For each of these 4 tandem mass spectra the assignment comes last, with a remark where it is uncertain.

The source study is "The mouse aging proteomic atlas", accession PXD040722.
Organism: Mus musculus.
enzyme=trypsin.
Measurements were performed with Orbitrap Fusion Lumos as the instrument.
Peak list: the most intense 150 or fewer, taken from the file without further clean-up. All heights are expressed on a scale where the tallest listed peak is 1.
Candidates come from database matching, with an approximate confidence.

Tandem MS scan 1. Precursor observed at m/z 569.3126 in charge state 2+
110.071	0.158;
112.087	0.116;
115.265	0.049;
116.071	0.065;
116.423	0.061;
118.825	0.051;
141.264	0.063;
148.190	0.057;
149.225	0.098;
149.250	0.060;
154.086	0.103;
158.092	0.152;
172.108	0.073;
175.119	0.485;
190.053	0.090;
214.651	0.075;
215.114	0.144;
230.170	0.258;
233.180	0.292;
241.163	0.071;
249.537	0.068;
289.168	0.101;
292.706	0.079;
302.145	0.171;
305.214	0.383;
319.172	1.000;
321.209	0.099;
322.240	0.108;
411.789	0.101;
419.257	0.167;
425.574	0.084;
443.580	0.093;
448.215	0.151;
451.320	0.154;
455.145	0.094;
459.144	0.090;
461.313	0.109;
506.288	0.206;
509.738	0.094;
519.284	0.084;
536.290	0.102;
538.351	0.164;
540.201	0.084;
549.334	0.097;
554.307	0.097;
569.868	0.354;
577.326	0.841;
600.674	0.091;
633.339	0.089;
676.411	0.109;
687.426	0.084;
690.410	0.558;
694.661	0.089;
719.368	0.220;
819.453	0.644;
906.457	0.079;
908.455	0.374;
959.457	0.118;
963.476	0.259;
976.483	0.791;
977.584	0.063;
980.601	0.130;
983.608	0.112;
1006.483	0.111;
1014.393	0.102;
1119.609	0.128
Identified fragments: 175.119 is y1 | 319.172 is y3 | 448.215 is y4 | 719.368 is y7 | 419.257 is b1 | 506.288 is b2 | 577.326 is b3 | 690.410 is b4 | 819.453 is b5 | 158.092 is y1-NH3 | 215.114 is y2-NH3 | 302.145 is y3-NH3 | 549.334 is a3 | 112.087 is R-NH3 immonium | 305.214 is tag ion
Top candidate: [TMTpro]-NSAIESGR
How sure: firm
Formula: C40[13C]7H81N13[15N]2O17
Calculated mass: 1136.6110 Da
Mass error: -0.3 ppm
Precursor neutral mass: 1136.611 Da

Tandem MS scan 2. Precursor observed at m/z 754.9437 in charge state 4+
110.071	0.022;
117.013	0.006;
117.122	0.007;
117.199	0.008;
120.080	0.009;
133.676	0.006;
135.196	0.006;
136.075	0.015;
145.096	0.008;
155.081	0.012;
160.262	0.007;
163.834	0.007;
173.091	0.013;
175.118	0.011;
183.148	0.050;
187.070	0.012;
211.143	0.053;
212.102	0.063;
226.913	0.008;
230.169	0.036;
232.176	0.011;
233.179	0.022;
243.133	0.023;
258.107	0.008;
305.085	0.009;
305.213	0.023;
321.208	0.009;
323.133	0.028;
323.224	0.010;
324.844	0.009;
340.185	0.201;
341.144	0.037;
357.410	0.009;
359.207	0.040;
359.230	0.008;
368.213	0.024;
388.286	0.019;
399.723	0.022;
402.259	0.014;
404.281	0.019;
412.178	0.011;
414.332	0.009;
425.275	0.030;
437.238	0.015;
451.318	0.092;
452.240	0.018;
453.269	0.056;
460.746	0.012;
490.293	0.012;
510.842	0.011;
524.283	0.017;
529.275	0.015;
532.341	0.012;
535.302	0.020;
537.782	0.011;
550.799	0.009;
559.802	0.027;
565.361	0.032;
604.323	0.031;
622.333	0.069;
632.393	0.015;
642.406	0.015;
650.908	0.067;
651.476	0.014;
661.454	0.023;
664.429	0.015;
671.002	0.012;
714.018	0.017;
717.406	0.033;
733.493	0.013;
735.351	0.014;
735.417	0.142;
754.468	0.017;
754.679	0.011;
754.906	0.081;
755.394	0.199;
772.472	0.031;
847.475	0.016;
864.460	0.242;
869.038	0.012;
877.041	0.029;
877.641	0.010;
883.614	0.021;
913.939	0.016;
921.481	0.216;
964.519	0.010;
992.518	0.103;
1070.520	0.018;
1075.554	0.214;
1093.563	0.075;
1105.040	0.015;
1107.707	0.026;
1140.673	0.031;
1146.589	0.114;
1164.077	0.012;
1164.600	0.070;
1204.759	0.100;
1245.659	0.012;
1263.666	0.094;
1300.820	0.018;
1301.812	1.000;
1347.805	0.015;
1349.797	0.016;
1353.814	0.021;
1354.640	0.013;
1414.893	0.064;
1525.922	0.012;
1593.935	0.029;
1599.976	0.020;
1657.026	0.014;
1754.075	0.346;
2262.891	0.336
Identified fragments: 451.318 is y1 | 883.614 is y2 | 510.842 is y3 2+ | 1107.707 is y4 | 1204.759 is y5 | 402.259 is y5 3+ | 1301.812 is y6 | 1414.893 is y7 | 772.472 is y8 2+ | 1657.026 is y9 | 1754.075 is y10 | 535.302 is b2 | 622.333 is b3 | 735.417 is b4 | 864.460 is b5 | 921.481 is b6 | 992.518 is b7 | 1093.563 is b8 | 1164.600 is b9 | 1263.666 is b10 | 642.406 is y6-H2O 2+ | 1525.922 is y8-H2O | 604.323 is b3-H2O | 717.406 is b4-H2O | 1075.554 is b8-H2O | 1146.589 is b9-H2O | 1245.659 is b10-H2O | 964.519 is a7 | 145.096 is internal AT-CO | 155.081 is internal AT-H2O | 173.091 is internal AT | 183.148 is internal PL-CO | 187.070 is internal EG | 211.143 is internal PL | 243.133 is internal LE | 258.107 is internal EGA | 340.185 is internal PLE | 437.238 is internal EIPP | 453.269 is internal PLEI | 110.071 is H immonium | 305.213 is tag ion
Top candidate: [TMTpro]-ETSLEGATAVPLEIPPSHK[TMTpro]K[TMTpro]
How sure: firm
Formula: C117[13C]21H229N27[15N]6O40
Calculated mass: 3015.7426 Da
Mass error: +1.0 ppm
Precursor neutral mass: 3015.746 Da

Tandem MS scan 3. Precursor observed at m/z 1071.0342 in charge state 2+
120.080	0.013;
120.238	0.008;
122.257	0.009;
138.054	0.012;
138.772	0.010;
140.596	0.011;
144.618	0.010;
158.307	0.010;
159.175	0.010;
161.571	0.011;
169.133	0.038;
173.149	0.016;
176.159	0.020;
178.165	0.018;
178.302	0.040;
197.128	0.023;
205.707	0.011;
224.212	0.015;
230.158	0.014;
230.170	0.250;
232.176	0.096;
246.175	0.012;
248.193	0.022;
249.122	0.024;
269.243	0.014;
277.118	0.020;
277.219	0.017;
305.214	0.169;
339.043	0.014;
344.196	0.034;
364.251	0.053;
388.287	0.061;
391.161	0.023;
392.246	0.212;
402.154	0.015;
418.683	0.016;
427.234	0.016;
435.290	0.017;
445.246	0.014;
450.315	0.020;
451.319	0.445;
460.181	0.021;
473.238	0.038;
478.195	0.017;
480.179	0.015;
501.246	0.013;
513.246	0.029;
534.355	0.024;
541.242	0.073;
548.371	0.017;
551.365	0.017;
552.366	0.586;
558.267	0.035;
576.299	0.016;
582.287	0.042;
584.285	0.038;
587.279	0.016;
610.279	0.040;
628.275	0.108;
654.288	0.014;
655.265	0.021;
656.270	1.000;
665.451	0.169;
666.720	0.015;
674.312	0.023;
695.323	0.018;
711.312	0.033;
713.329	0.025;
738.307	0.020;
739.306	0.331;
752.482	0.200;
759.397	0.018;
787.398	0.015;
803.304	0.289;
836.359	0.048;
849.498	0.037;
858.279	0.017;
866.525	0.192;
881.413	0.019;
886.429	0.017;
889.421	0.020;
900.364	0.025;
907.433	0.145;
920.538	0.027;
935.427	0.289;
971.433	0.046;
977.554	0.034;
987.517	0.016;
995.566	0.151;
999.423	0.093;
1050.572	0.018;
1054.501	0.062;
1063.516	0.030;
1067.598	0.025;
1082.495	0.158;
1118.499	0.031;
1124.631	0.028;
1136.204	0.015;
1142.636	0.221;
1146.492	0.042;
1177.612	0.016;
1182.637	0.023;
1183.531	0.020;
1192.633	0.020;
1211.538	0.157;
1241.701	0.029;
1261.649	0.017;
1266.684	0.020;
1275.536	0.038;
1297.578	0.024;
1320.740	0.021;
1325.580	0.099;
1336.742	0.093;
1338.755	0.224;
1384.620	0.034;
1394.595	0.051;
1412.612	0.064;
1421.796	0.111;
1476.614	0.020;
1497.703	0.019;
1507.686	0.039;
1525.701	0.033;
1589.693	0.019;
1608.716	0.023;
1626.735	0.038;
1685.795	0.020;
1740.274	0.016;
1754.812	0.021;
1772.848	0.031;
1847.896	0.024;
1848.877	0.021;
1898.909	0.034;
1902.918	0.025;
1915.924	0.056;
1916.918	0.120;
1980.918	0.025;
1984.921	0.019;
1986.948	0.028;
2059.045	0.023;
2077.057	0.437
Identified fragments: 451.319 is y1 | 552.366 is y2 | 665.451 is y3 | 752.482 is y4 | 866.525 is y5 | 995.566 is y6 | 1142.636 is y7 | 1241.701 is y8 | 1338.755 is y9 | 392.246 is b1 | 541.242 is b2 | 656.270 is b3 | 803.304 is b4 | 900.364 is b5 | 999.423 is b6 | 1146.492 is b7 | 1275.536 is b8 | 1476.614 is b10 | 1589.693 is b11 | 534.355 is y2-H2O | 849.498 is y5-NH3 | 977.554 is y6-H2O | 1124.631 is y7-H2O | 1320.740 is y9-H2O | 1421.796 is y10-CH4SO | 739.306 is b4-CH4SO | 836.359 is b5-CH4SO | 935.427 is b6-CH4SO | 1082.495 is b7-CH4SO | 1211.538 is b8-CH4SO | 1325.580 is b9-CH4SO | 1412.612 is b10-CH4SO | 1525.701 is b11-CH4SO | 1626.735 is b12-CH4SO | 364.251 is a1 | 513.246 is a2 | 628.275 is a3 | 971.433 is a6 | 1118.499 is a7 | 169.133 is internal PV-CO | 197.128 is internal PV | 249.122 is internal FE-CO | 277.118 is internal FE | 344.196 is internal PVF | 391.161 is internal FEN | 473.238 is internal PVFE | 478.195 is internal FENS | 587.279 is internal PVFEN | 674.312 is internal PVFENS | 120.080 is F immonium | 305.214 is tag ion
Top candidate: [+304.2071]-SC[+45.9877]DM[+15.9949]PVFENSITK[+304.2071]
How sure: good
Precursor neutral mass: 2140.054 Da

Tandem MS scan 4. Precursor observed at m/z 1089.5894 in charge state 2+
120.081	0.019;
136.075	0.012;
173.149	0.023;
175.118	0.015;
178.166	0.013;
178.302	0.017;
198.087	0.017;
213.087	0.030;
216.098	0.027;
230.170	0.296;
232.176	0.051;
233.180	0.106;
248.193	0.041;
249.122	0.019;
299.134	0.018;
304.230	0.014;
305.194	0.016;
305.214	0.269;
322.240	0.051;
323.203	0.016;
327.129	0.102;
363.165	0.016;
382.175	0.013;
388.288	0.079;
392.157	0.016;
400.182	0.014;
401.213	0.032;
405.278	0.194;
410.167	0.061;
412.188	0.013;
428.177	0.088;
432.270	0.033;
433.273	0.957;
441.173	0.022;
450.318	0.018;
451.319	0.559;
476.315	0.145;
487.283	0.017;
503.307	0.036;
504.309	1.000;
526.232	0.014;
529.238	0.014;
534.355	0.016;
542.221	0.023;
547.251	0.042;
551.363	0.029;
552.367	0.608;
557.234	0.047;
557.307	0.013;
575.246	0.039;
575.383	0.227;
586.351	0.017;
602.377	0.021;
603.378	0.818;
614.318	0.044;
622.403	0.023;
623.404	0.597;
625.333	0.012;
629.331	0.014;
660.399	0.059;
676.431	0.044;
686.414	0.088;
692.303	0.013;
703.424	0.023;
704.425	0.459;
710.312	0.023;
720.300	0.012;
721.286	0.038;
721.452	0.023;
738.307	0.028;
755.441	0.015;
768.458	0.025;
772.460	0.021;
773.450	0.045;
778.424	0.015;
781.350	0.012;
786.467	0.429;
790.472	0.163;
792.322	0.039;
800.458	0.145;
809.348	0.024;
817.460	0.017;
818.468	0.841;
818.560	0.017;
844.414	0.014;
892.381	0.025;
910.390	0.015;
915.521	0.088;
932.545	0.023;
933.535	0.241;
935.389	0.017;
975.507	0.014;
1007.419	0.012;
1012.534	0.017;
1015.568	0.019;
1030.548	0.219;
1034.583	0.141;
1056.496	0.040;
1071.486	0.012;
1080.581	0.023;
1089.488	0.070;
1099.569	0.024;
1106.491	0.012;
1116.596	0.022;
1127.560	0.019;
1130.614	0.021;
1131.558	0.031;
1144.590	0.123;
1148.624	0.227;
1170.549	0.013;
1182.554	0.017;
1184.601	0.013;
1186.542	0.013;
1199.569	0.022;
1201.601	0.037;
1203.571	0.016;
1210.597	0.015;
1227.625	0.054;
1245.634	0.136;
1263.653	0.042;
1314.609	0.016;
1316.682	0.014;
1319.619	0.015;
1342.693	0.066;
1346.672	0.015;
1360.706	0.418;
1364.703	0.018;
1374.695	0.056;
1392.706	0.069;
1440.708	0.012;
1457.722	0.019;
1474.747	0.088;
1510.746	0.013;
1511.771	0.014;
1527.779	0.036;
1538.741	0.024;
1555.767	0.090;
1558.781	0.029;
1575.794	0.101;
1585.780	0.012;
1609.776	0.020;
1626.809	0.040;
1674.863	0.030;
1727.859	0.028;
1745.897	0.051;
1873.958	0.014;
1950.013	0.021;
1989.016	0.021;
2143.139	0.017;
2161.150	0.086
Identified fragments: 451.319 is y1 | 1360.706 is y8 | 1674.863 is y11 | 1745.897 is y12 | 433.273 is b1 | 504.309 is b2 | 1727.859 is b12 | 1342.693 is y8-H2O | 487.283 is b2-NH3 | 405.278 is a1 | 476.315 is a2 | 1080.581 is parent-H2O 2+ | 120.081 is F immonium | 305.214 is tag ion
Top candidate: [TMTpro]-QATGRFEEDFIEK[TMTpro]
How sure: tentative
Precursor neutral mass: 2177.164 Da